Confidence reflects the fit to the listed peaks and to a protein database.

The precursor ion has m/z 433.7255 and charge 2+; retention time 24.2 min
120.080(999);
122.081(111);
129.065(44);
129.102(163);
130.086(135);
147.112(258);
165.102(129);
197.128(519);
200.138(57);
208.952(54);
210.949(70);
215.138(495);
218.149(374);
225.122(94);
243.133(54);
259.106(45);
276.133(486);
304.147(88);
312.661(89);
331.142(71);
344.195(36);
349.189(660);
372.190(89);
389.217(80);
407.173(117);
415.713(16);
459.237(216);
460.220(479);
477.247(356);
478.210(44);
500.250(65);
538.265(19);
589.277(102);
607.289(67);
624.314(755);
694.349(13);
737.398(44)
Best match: ELFQMAK
Confidence: 99%
Lower-ranked matches: nothing close
Formula: C39H63N9O11S | Monoisotopic mass: 865.4368 Da | Error: -0.4 ppm | Share of listed intensity explained: 85% | Backbone bonds with an ion: 6 of 6 | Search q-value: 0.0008 | Protein's organism: Spironucleus salmonicida | Residues the ladder does not order: none
Peaks accounted for: Imm-F (120.080) | y1-H2O (129.102) | y1-NH3 (130.086) | y1 (147.112) | y2-H2O (200.138) | a2 (215.138) | y2 (218.149) | b2-H2O (225.122) | b2 (243.133) | internal FQ (276.133) | y5-NH3++ (304.147) | y5++ (312.661) | internal QMA (331.142) | y3 (349.189) | b3-H2O (372.190) | internal LFQ (389.217) | internal FQM (407.173) | y4-H2O (459.237) | y4-NH3 (460.220) | y4 (477.247) | internal FQMA (478.210) | b4-H2O (500.250) | y5-NH3 (607.289) | y5 (624.314) | y6 (737.398)

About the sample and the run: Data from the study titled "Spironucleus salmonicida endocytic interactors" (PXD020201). Source organism: Spironucleus salmonicida. The study looks at the endocytic system of Giardia lamblia and related metamonads, including clathrin heavy chain (CHC) and light chain across lineages. For Spironucleus salmonicida, HA-tagged CHC interactors were identified by native (non-cross-linked) co-immunoprecipitation, with co-IPs from non-transgenic wild-type parasites as controls. Sample conditions: extract: native anti-HA co-immunoprecipitation eluate. Proteins were digested with trypsin. Measured on Orbitrap Fusion Lumos.